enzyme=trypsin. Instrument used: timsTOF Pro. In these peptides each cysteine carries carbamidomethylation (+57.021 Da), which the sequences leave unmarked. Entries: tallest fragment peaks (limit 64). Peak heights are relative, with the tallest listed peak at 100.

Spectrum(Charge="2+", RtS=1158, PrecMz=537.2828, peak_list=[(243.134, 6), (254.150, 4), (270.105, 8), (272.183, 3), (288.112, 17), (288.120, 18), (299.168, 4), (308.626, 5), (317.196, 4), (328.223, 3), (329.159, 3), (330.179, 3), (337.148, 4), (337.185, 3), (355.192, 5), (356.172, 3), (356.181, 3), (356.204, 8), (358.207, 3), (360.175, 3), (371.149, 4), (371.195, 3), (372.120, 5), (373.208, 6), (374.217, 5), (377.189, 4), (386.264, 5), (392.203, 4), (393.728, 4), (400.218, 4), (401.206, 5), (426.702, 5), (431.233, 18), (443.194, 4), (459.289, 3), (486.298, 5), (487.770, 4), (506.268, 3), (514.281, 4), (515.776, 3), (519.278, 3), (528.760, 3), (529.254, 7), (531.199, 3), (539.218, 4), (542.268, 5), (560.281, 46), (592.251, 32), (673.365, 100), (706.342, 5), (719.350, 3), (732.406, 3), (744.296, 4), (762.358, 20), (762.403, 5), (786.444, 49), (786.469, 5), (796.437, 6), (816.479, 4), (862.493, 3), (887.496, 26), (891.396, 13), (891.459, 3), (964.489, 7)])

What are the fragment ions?
673.37 is y6, 786.44 is y7, 560.28 is y5, 887.50 is y8, 288.12 is b3, 431.23 is y4, 270.11 is b3-H2O, 373.21 is a4, 243.13 is IE internal, 401.21 is b4, 542.27 is y5-H2O, 317.20 is y3, 393.73 is y7^2+, 328.22 is TII internal, 337.19 is y6^2+

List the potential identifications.
GETIIENAAR
How sure: 0.99
Other possibilities: none found
Further peaks fit a co-eluting peptide: AIEGIGEACR, charge 2, m/z 538.26; its peaks: 371.20 is b4, 592.25 is y5, 762.36 is y7, 891.40 is y8